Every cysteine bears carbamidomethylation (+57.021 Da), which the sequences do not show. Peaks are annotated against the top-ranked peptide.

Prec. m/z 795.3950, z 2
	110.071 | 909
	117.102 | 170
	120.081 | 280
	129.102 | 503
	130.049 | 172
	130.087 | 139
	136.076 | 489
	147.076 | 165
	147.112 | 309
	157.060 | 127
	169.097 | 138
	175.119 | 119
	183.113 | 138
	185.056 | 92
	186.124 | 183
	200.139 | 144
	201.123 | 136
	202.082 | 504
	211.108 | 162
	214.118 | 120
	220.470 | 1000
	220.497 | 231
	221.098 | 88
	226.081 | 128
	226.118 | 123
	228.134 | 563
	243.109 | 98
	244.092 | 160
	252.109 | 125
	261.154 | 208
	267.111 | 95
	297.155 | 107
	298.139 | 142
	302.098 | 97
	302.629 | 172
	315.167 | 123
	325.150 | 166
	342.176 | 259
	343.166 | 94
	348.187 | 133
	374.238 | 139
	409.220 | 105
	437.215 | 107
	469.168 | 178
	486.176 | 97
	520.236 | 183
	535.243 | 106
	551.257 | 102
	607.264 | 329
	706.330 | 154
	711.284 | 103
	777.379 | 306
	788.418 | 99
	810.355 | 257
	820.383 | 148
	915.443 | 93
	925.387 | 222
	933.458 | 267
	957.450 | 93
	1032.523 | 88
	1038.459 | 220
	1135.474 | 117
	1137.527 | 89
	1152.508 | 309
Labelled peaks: 129.102 -> y1-H2O; 130.087 -> y1-NH3; 147.112 -> y1; 185.056 -> b2-NH3; 202.082 -> b2; 297.155 -> b3-H2O; 298.139 -> b3-NH3; 315.167 -> b3; 342.176 -> int. NLN; 348.187 -> y3; 520.236 -> y5; 607.264 -> y6; 706.330 -> y7; 820.383 -> y8; 915.443 -> y9-H2O; 933.458 -> y9; 1032.523 -> y10
Candidate peptides:
#1 SNLNEVLNVSGDNSK (0.99)
Chemical formula: C64H108N20O27
Monoisotopic mass: 1588.7693 Da
Mass error: +3.9 ppm
Intensity explained: 27%
Protein's organism: Plasmodium falciparum
Order taken from the database: S1-N2, N4-E5, G11-D12, N13-S14

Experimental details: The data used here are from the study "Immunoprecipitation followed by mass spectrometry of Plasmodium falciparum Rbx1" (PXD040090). Sample origin: Plasmodium falciparum 3D7. Interaction partners of the Plasmodium falciparum RING-box protein Rbx1 were identified by Myc-Trap immunoprecipitation from parasites episomally expressing myc-tagged PfRbx1. Wild type D10 parasites processed the same way served as the control, with three experiments each. The digesting enzyme was trypsin. Mass spectrometer Q Exactive HF, fragmentation HCD.